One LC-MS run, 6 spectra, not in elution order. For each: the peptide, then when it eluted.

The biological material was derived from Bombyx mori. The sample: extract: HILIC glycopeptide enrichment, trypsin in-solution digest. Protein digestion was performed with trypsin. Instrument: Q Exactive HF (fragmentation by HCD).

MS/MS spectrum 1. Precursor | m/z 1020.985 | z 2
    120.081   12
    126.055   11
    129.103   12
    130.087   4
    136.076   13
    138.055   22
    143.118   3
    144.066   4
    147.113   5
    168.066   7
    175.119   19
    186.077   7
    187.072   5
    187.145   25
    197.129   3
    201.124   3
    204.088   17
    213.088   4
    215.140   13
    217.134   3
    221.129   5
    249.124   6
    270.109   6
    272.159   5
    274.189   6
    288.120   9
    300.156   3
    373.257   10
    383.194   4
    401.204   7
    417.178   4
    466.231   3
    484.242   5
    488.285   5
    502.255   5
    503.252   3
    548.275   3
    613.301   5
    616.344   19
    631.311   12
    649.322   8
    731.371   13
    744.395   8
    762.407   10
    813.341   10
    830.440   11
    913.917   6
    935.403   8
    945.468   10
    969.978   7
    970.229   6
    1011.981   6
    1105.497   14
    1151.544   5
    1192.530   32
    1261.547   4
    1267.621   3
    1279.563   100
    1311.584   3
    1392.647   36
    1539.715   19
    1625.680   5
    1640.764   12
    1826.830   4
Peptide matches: {"TLGETFISSC(cam)DVDQDVVR": "99%"}
Fragment annotation:
1279.563,y11
1392.647,y12
1192.530,y10
187.145,a2
175.119,y1
616.344,y5
1539.715,y13
1105.497,y9
215.140,b2
731.371,y6
120.081,Imm-F
1640.764,y14
631.311,b6-H2O
830.440,y7
762.407,b7
373.257,y3
945.468,y8
288.120,int GET
649.322,b6
744.395,b7-H2O
401.204,b4
270.109,int GET-H2O
1011.981,prec-H2O²⁺
913.917,y16²⁺
274.189,y2
249.124,int TF
272.159,b3
488.285,y4
484.242,b5-H2O
502.255,b5
221.129,int TF-CO
187.072,int GE
383.194,b4-H2O
1261.547,y11-H2O
1826.830,y16
300.156,int LGE
197.129,b2-H2O
201.124,int IS
RT: 129.2 min

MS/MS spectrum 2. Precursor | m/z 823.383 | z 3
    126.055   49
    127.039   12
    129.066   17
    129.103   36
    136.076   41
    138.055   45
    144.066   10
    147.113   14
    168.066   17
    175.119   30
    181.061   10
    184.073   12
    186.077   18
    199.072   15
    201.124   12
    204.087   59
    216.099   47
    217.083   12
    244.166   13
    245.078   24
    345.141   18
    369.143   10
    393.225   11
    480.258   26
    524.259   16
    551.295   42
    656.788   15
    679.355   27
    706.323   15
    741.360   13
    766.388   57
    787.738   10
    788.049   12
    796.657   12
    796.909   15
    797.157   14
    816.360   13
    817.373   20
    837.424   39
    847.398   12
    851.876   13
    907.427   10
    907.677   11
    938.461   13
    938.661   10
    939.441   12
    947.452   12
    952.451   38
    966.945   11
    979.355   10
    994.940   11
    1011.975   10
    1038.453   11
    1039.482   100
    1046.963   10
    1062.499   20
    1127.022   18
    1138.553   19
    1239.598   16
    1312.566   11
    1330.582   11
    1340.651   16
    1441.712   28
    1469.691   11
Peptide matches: {"TNETESISHETTVSDASQASFAR": "99%"}
Fragment annotation:
1039.482,y10
766.388,y7
216.099,b2
551.295,y5
837.424,y8
952.451,y9
175.119,y1
679.355,y6
480.258,y4
1062.499,y20²⁺
817.373,prec-H2O³⁺
1138.553,y11
1127.022,y21²⁺
345.141,b3
1239.598,y12
1340.651,y13
706.323,b13-H2O²⁺
656.788,b12-H2O²⁺
199.072,b2-NH3
816.360,b15²⁺
851.876,b16²⁺
847.398,y16²⁺
201.124,int SI
217.083,int ES
947.452,y18²⁺
1312.566,b12-H2O
1330.582,b12
994.940,b19²⁺
1469.691,y14
393.225,y3
1038.453,b20²⁺
1011.975,y19²⁺
RT: 82.3 min

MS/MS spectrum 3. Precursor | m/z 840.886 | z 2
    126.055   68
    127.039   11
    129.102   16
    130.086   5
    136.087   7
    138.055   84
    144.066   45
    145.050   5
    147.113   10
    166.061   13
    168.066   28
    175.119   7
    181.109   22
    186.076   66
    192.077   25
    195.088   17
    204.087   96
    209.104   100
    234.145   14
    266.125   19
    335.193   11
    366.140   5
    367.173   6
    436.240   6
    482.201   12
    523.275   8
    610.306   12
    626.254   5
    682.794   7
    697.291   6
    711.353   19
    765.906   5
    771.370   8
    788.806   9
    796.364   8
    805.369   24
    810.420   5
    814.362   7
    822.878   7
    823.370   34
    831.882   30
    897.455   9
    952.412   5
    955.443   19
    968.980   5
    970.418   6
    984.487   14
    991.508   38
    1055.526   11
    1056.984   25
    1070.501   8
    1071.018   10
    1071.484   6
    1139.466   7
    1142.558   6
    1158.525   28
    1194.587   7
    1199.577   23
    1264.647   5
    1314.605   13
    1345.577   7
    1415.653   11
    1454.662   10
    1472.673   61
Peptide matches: {"AHGTDGSASSVTSSTTSK": "99%"}
Fragment annotation:
209.104,b2
1472.673,y16
831.882,prec-H2O²⁺
805.369,y17²⁺
1199.577,y13
181.109,a2
711.353,y7
266.125,b3
195.088,int HG
129.102,y1-H2O
234.145,y2
984.487,y10
1314.605,y14
610.306,y6
482.201,b5
1055.526,y11
1415.653,y15
335.193,y3
1454.662,y16-H2O
147.113,y1
897.455,y9
796.364,y17-H2O²⁺
523.275,y5
367.173,b4
697.291,b8
970.418,b11
436.240,y4
1142.558,y12
130.086,y1-NH3
626.254,b7
952.412,b11-H2O
810.420,y8
RT: 30.4 min

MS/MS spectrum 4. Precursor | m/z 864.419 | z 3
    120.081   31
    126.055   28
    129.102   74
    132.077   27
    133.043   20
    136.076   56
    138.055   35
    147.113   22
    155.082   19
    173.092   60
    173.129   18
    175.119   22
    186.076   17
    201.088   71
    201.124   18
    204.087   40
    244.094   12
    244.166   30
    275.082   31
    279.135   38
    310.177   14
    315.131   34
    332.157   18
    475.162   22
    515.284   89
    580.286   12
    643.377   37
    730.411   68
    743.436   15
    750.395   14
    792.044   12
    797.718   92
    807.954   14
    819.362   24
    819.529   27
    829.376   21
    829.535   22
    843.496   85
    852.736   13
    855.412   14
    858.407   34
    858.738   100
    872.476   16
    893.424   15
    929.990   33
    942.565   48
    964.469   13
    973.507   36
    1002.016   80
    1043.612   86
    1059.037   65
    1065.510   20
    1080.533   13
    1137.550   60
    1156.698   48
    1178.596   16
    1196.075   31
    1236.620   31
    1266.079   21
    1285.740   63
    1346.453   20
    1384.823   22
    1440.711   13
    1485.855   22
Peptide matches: {"AENC(cam)NGSDEETVELTVLSKPSSPK": "99%"}
Fragment annotation:
858.738,prec-NH3³⁺
797.718,y22³⁺
515.284,y5
1043.612,y10
843.496,y8
1002.016,y19²⁺
129.102,y1-H2O
201.088,b2
730.411,y7
1059.037,y20²⁺
1285.740,y12
173.092,a2
1156.698,y11
942.565,y9
643.377,y6
973.507,y18²⁺
315.131,b3
858.407,prec-H2O³⁺
929.990,y17²⁺
275.082,int NC(cam)
1196.075,y22²⁺
244.166,y2
475.162,b4
147.113,y1
1485.855,y14
133.043,Imm-C(cam)
173.129,int TV-CO
201.124,int TV
872.476,y16²⁺
743.436,y14²⁺
807.954,y15²⁺
244.094,int EN
RT: 109.8 min

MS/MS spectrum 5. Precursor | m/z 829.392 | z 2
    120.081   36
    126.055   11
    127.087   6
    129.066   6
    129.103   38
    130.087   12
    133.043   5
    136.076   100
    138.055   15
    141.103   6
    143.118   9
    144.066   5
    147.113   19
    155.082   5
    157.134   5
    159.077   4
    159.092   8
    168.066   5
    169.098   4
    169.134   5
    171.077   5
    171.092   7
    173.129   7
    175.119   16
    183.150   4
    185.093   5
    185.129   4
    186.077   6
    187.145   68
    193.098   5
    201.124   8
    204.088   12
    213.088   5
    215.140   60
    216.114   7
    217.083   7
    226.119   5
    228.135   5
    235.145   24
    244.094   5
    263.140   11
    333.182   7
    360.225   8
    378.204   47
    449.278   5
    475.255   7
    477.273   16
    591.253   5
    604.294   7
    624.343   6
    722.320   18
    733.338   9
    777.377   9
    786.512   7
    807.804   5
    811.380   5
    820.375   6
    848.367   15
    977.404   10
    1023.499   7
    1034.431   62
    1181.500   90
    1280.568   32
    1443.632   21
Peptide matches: {"TLYVFGEDEEDNVK": "99%"}
Fragment annotation:
136.076,Imm-Y
1181.500,y10
187.145,a2
1034.431,y9
215.140,b2
378.204,b3
129.103,y1-H2O
120.081,Imm-F
1280.568,y11
235.145,int YV-CO
1443.632,y12
147.113,y1
722.320,y12²⁺
477.273,b4
848.367,y7
130.087,y1-NH3
263.140,int YV
977.404,y8
733.338,y6
360.225,y3
475.255,y4
604.294,y5
820.375,prec-H2O²⁺
624.343,b5
591.253,y10²⁺
449.278,a4
RT: 121.5 min

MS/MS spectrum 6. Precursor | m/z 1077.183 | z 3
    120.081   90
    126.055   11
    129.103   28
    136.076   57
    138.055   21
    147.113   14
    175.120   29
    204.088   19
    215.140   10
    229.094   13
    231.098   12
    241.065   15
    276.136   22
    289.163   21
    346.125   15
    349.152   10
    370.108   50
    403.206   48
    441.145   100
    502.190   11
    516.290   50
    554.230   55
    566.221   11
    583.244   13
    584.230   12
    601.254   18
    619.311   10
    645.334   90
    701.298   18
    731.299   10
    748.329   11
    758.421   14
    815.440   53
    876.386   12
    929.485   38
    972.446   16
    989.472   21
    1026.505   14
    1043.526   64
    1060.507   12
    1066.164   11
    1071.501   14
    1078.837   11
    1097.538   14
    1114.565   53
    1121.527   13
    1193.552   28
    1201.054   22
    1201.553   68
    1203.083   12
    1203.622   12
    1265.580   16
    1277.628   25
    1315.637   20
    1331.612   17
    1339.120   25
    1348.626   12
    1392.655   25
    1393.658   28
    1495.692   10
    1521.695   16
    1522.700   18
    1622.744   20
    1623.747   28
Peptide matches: {"GENNSVFQLTEQFLTEDYANNGIELNNR": "99%"}
Fragment annotation:
645.334,y5
120.081,Imm-F
1201.553,b11-H2O
1043.526,y9
136.076,Imm-Y
815.440,y7
1114.565,y10
516.290,y4
403.206,y3
929.485,y8
175.120,y1
1393.658,y12 M+1
1623.747,y14 M+1
1392.655,y12
1277.628,y11
276.136,int FQ
289.163,y2
989.472,b9
1622.744,y14
601.254,b6
1522.700,y13 M+1
972.446,b9-NH3
1521.695,y13
346.125,int TED
1097.538,y10-NH3
1071.501,prec-NH3³⁺
1026.505,y9-NH3
758.421,y6
229.094,int NN
583.244,b6-H2O
876.386,b8
584.230,b6-NH3
231.098,int TE
748.329,b7
502.190,b5
349.152,int YAN
215.140,int LT
731.299,b7-NH3
RT: 212.6 min